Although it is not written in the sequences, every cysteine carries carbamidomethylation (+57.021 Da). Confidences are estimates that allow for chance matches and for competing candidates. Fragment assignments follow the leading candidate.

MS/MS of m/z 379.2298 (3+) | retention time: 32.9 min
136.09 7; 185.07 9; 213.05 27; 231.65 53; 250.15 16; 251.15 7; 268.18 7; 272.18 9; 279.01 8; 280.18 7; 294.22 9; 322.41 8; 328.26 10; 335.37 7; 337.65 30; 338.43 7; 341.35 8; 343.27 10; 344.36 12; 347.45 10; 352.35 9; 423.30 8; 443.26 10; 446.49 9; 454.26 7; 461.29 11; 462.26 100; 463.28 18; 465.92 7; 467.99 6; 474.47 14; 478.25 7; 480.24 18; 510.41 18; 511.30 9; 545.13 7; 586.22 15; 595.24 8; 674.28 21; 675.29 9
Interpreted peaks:
- y2, 294.22
- b9²⁺, 478.25
- b4²⁺ or y4²⁺, 231.65
- y6²⁺ or b6²⁺, 337.65
- y4 or b4, 462.26
- b6 or y6, 674.28
Suggested sequence: K[+4.0251]TLDPDPAIR[+6.0201] 99%
Chemical formula: C43[13C]6H80[2H]4N14O16; Precursor error: +3.0 ppm; Explained intensity: 38%; Cleavages seen: 2 of 9; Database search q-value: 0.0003; Species: Homo sapiens; Observed mass: 1134.668 Da

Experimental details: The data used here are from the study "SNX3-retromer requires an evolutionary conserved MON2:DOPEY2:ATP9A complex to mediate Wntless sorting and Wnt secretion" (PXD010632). The sample derives from Homo sapiens. The study identifies interaction partners of the retromer-associated sorting nexin SNX3 in human cells to understand how SNX3-retromer sorts the Wnt chaperone Wntless. GFP, GFP-SNX3 and GFP-SNX12 expressing RPE-1 cells were SILAC-labelled, immunoisolated with GFP traps, pooled and analysed together in one multiplexed LC-MS/MS dataset. The sample: strain: RPE-1; material: cell lysate; extract: GFP nanotrap immunoprecipitation; silac channels: GFP (light), GFP-SNX3 (medium), GFP-SNX12 (heavy). enzyme=trypsin. The mass spectrometer used was LTQ Orbitrap Velos, with CID as the fragmentation method. Fragment tolerance: 0.5 m/z.